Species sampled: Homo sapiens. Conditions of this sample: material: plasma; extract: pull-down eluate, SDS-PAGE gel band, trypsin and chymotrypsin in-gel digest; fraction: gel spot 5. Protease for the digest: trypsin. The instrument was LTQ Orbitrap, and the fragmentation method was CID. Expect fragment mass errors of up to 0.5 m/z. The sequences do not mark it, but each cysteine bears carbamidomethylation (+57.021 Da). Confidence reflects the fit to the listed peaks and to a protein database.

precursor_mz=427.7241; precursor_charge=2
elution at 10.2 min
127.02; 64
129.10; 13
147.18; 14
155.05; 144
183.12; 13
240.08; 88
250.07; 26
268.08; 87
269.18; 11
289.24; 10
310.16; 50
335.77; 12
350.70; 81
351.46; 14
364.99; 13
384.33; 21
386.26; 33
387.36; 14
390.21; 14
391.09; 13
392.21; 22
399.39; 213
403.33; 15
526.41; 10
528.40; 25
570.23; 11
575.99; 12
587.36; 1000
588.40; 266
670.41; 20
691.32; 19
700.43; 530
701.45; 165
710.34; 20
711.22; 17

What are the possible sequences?
GPIYNYK
Confidence: 99%

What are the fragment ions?
- 127.02: a2
- 147.18: y1
- 155.05: b2
- 240.08: a3
- 250.07: b3-H2O
- 268.08: b3
- 310.16: y2
- 350.70: y5++
- 399.39: y6++
- 528.40: b5-NH3
- 587.36: y4
- 588.40: y4 iso1
- 700.43: y5
- 701.45: y5 iso1

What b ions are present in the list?
b2 and b3.